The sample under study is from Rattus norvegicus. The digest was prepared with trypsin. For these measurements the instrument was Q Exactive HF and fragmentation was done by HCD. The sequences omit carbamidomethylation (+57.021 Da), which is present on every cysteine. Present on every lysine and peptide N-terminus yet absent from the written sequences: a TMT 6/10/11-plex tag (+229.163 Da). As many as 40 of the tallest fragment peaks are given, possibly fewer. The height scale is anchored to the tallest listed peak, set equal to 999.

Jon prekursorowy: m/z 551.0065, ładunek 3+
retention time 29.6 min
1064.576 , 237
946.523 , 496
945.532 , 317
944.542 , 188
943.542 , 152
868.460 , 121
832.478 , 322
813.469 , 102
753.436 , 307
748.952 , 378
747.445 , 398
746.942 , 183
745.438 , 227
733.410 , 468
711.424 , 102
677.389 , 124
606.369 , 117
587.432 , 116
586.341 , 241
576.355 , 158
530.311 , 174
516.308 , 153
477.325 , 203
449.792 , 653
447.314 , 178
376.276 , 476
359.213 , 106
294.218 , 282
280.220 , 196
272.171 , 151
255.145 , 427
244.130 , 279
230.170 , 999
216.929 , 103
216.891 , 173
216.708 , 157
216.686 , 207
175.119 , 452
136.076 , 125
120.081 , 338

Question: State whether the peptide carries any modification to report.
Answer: None to report.

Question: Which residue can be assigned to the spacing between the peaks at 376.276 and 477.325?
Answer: Observed 101.049, residue mass 101.048, matched to threonine (T).

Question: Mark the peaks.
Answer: y1 +K 376.28; y2 +T 477.33; y3 +E 606.37; y4 +F 753.44; y5 +D 868.46; y7 +PV 1064.58; b1 +K 587.43; b1^2 294.22; b4^2 +PVD 449.79; imm F 120.08; intact tag 230.17

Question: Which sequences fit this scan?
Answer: KPVDFETK
Certainty: confident

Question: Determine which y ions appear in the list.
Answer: y1, y2, y3, y4, y5 and y7.

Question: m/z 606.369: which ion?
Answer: The m/z 606.369 peak is y3, meaning the last 3 residues (ETK), charge 1+.